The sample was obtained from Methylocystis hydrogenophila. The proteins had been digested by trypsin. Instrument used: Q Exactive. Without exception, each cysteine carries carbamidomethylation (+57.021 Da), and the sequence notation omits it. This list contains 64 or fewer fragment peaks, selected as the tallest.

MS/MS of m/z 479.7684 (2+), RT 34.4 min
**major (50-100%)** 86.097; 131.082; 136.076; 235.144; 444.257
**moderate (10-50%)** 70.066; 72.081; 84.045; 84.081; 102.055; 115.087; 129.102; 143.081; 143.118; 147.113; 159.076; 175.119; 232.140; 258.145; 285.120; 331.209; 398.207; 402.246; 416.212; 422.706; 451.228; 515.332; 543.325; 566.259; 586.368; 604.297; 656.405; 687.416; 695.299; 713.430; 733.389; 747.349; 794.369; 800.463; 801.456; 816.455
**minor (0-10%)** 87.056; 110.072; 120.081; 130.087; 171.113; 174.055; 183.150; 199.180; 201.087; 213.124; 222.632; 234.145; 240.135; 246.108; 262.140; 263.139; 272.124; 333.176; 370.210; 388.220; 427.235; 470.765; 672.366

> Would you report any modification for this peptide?
No, none to report.

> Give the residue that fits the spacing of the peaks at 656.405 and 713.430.
Delta = 57.025; match: glycine (G) (residue mass 57.021).

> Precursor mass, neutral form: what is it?
957.522 Da, which is the difference m/z − 1.00728 multiplied by 2.

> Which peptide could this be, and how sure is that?
SASGLVPTAR
How sure: almost certain
Competing matches: n/a

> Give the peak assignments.
imm. P = 70.066; imm. V = 72.081; imm. L/I = 86.097; a2 = 131.082; int. GL-28 = 143.118; b2 = 159.076; int. GL = 171.113; y1 = 175.119; int. SGL-18 = 240.135; b3 = 246.108; int. SGL = 258.145; b4-18 = 285.120; a5 = 388.220; b5-18 = 398.207; b5 = 416.212; y4 = 444.257; p-18^2+ = 470.765; y5 = 543.325; y6 = 656.405; y7 = 713.430; y8 = 800.463
Probably co-isolated: AAETALAGVR/2 at m/z 479.77, with b2 = 143.081; b3 = 272.124; y3 = 331.209; y4 = 402.246; y5 = 515.332; y6 = 586.368; y7 = 687.416; y8 = 816.455